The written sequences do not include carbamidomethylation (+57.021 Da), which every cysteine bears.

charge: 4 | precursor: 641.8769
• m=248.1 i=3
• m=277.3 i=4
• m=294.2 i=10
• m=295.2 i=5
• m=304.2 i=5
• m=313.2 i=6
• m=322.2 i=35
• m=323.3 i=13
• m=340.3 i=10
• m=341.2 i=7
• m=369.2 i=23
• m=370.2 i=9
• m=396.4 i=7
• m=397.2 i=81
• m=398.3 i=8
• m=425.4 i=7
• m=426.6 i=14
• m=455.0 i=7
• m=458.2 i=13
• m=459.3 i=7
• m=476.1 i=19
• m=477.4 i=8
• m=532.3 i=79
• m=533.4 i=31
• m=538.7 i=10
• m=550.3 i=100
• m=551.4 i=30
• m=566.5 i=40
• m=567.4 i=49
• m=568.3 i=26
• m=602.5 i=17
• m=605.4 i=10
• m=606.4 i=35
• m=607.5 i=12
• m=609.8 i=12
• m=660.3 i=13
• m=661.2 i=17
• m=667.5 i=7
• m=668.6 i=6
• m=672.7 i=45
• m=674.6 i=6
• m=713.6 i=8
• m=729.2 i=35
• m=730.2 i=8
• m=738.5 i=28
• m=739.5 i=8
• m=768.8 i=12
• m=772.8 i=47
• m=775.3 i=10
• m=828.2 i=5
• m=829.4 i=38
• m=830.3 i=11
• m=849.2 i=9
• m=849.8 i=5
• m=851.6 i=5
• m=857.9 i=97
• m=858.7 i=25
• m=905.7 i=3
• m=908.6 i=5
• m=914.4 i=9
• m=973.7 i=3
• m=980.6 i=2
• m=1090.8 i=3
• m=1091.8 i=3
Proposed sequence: LEQGPAAAIGLSLVIGIVM[Oxidation]AEVLRK [probable, 90%]
Elemental formula: C115H202N30O33S
Precursor mass error: +0.5 ppm
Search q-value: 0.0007
From protein: Bifunctional ligase/repressor BirA (birA, P06709)
Interpreted peaks: 566.5 [y10^2]; 602.5 [b13-H2O^2]; 609.8 [y17^3]; 661.2 [b14^2]; 667.5 [b7]; 672.7 [y12^2]; 729.2 [y13^2]; 738.5 [b8]; 739.5 [b8+i]; 772.8 [y14^2]; 829.4 [y15^2]; 851.6 [b9]; 857.9 [y16^2]; 908.6 [b10]; 914.4 [y17^2]

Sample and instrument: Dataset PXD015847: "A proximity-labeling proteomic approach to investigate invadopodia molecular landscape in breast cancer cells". The sample was obtained from Homo sapiens. The sample: strain: MDA-MB-231; material: cells; extract: avidin pulldown of biotinylated proteins. Proteolysis was carried out with trypsin. Measured on LTQ Orbitrap Velos. Expect fragment mass errors of up to 0.5 m/z.